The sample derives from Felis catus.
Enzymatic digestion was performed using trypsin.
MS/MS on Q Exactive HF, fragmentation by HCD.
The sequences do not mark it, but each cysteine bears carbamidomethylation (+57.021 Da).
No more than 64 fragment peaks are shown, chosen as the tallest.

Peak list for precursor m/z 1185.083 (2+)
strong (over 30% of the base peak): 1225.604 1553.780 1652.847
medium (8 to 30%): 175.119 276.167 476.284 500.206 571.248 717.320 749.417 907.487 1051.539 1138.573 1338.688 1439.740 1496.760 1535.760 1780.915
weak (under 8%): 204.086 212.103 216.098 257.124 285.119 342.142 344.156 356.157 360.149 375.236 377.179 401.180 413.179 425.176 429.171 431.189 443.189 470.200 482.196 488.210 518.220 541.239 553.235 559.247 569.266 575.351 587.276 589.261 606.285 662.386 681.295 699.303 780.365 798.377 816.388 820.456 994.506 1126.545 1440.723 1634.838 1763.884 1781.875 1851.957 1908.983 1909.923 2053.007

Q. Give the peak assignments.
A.
y17	1553.780
y13	1225.604
y18	1652.847
y16	1496.760
y12	1138.573
y4	476.284
y19	1780.915
y14	1338.688
y2	276.167
y11	1051.539
y7	749.417
y15	1439.740
b7-H2O	500.206
b8-H2O	571.248
y17-H2O	1535.760
b9	717.320
y1	175.119
y9	907.487
b9-H2O	699.303
y8	820.456
y3	375.236
b8	589.261
y6	662.386
b10-H2O	798.377
b10	816.388
y20	1851.957
y21	1908.983
y19-NH3	1763.884
int(SGAQ)	344.156
y18-H2O	1634.838
y5	575.351
int(GAQ)	257.124
b7	518.220
b3-H2O	212.103
b5-H2O	356.157
int(ASG)	216.098
b6-H2O	443.189
y23	2053.007
b14-H2O	1126.545

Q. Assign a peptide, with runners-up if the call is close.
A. {"ASASGSGAQVGGTISSGSSASSVTVTR": "99%"}

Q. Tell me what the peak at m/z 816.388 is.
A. m/z 816.388 corresponds to b10, i.e. the first 10 residues (ASASGSGAQV), charge 1+.

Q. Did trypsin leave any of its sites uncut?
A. No site was missed.

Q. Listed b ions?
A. b7, b8, b9 and b10.

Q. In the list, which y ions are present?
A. y1, y2, y3, y4, y5, y6, y7, y8, y9, y11, y12, y13, y14, y15, y16, y17, y18, y19, y20, y21 and y23.